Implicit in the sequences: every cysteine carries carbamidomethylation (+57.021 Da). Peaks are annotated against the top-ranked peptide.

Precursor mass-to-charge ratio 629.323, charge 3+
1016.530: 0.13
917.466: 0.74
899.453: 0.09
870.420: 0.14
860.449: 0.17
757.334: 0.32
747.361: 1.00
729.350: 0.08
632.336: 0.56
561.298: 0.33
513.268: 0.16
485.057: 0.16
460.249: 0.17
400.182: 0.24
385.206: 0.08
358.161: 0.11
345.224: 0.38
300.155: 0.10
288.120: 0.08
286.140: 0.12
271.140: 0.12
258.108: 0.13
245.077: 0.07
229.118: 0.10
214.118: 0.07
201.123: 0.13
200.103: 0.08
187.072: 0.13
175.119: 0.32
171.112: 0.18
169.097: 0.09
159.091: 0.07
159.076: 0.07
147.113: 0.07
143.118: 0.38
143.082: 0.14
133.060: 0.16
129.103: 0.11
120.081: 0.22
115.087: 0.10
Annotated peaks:
* 175.119 = y1 +R
* 345.224 = y3 +AV
* 460.249 = y4 +D
* 561.298 = y5 +T
* 632.336 = y6 +A
* 747.361 = y7 +D
* 860.449 = y8 +I
* 917.466 = y9 +G
* 1016.530 = y10 +V
* 143.082 = b2 +AA
* 271.140 = b3 +Q
* 400.182 = b4 +E
* 513.268 = b5 +I
* 757.334 = b7 +ED
* 870.420 = b8 +I
* 729.350 = y7-H2O
* 899.453 = y9-H2O
* 115.087 = a2
* 143.118 = internal GI-CO
* 159.076 = internal DA-CO
* 171.112 = internal GI
* 187.072 = internal DA
* 200.103 = internal AQ
* 201.123 = internal DI-CO
* 229.118 = internal DI
* 245.077 = internal ED
* 258.108 = internal QE
* 286.140 = internal GID
* 288.120 = internal DAT
* 300.155 = internal IDA
* 358.161 = internal IED
* 385.206 = internal DIVG
Peptide matches:
  AAQEIEDIVGIDATDAVR: almost certain
Modifications: none
Formula: C79H132N22O31
Intensity explained: 88%
Bonds covered: 14 of 17
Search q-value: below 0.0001
Precursor neutral mass: 1884.947 Da
Order not fixed by the main ion series: E6-D7, A16-V17

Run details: enzyme=trypsin. Peptides were fragmented with HCD and the spectra were recorded on Q Exactive.